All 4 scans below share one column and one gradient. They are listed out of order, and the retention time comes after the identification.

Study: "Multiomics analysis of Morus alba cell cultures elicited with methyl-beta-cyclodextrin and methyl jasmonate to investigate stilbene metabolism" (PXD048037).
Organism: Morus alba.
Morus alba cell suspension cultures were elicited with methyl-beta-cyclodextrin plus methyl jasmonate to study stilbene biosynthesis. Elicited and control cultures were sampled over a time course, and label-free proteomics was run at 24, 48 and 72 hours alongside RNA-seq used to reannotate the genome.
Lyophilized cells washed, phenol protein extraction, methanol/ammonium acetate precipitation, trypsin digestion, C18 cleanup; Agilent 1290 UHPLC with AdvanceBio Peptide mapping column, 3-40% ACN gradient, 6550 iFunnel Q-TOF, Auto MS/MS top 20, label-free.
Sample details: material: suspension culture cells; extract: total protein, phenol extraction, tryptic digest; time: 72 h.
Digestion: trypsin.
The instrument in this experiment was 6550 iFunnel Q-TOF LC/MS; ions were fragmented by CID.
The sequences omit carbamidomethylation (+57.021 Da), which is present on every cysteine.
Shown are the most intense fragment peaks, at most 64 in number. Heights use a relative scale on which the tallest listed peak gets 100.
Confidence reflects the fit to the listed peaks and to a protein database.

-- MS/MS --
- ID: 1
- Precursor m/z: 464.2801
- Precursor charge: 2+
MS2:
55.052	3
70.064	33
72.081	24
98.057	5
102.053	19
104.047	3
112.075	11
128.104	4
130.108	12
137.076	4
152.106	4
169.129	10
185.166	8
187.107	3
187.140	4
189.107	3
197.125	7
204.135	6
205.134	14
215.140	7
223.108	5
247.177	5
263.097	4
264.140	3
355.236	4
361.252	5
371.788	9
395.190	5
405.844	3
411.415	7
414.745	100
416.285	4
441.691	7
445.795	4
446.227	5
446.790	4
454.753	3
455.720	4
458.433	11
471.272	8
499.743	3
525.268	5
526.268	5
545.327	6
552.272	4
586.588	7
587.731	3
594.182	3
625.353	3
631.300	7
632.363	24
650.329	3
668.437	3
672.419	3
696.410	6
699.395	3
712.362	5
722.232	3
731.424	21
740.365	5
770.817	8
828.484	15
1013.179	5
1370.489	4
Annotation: y2 at 204.135; y4 at 416.285; y5 at 545.327; y6 at 632.363; y7 at 731.424; y8 at 828.484; y8(2+) at 414.745; b2 at 197.125; b6 at 625.353; y2-NH3 at 187.107; P immonium at 70.064; V immonium at 72.081
Proposed peptide: VPVSELVGK
Probability correct: 0.99
Recorded at 37.8 min

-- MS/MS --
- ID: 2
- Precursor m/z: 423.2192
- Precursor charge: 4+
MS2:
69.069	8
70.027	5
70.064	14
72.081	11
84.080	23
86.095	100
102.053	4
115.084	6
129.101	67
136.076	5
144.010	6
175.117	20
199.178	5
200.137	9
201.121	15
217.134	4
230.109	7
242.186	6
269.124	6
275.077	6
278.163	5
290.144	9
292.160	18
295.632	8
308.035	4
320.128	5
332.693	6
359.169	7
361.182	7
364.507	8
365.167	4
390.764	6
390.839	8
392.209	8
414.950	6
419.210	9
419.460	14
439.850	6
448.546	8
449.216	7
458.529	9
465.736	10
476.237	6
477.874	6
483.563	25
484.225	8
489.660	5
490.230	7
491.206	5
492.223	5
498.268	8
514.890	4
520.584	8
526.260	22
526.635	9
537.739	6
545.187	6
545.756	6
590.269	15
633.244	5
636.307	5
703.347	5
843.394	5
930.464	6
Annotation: y1 at 175.117; y2 at 290.144; y4 at 590.269; y4(2+) at 295.632; y5 at 703.347; y7 at 930.464; y7(2+) at 465.736; y8(2+) at 545.756; y11(3+) at 483.563; y12(3+) at 526.260; b2 at 242.186; b5-NH3(2+) at 292.160; int. PFN at 359.169; int. PFNCN at 633.244; P immonium at 70.064; K-NH3 immonium at 84.080; L/I immonium at 86.095; Y immonium at 136.076
Proposed peptide: LKPFNCNLLYHDR
Probability correct: 0.99
Recorded at 48.9 min

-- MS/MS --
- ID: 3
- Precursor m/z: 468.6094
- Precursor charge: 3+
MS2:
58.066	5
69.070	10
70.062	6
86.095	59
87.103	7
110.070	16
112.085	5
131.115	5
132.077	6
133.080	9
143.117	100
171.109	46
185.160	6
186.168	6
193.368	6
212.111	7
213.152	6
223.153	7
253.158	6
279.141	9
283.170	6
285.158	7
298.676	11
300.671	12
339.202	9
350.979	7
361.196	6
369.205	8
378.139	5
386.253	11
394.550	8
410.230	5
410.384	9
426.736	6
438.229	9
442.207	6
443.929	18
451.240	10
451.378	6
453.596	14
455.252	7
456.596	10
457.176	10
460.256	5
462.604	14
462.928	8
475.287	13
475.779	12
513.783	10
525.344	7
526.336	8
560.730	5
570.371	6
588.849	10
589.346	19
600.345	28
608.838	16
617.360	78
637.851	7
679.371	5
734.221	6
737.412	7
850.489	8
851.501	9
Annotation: y5 at 600.345; y5(2+) at 300.671; y6 at 737.412; y6(2+) at 369.205; y7 at 850.489; y8(2+) at 475.287; y10(2+) at 588.849; y11(2+) at 617.360; b2 at 171.109; y11-NH3(2+) at 608.838; b5-NH3 at 438.229; a2 at 143.117; parent-H2O(3+) at 462.604; parent-NH3(3+) at 462.928; int. LGN at 285.158; L/I immonium at 86.095; H immonium at 110.070
Proposed peptide: GLGNIVLHPSLQR
Probability correct: 0.99
Recorded at 55.5 min

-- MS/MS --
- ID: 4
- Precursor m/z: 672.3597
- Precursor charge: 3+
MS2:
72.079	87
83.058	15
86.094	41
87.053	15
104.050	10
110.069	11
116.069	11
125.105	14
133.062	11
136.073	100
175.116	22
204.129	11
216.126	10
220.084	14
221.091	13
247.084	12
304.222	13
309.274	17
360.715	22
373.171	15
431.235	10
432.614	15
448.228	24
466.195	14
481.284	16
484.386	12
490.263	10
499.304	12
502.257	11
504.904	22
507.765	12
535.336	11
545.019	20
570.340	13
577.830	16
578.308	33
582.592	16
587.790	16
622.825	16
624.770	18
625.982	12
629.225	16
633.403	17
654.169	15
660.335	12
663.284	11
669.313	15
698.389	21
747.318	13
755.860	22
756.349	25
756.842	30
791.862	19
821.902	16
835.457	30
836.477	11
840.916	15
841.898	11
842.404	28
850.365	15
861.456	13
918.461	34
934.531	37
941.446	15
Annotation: y1 at 175.116; y4 at 499.304; y5 at 570.340; y6 at 698.389; y7 at 861.456; y7(2+) at 431.235; y8 at 918.461; b6 at 633.403; b7(2+) at 360.715; b8 at 835.457; b9 at 934.531; y4-H2O at 481.284; V immonium at 72.079; L/I immonium at 86.094; H immonium at 110.069; Y immonium at 136.073
Proposed peptide: HAVILVSDVYGYQAPNLR
Probability correct: 0.99
Recorded at 65.9 min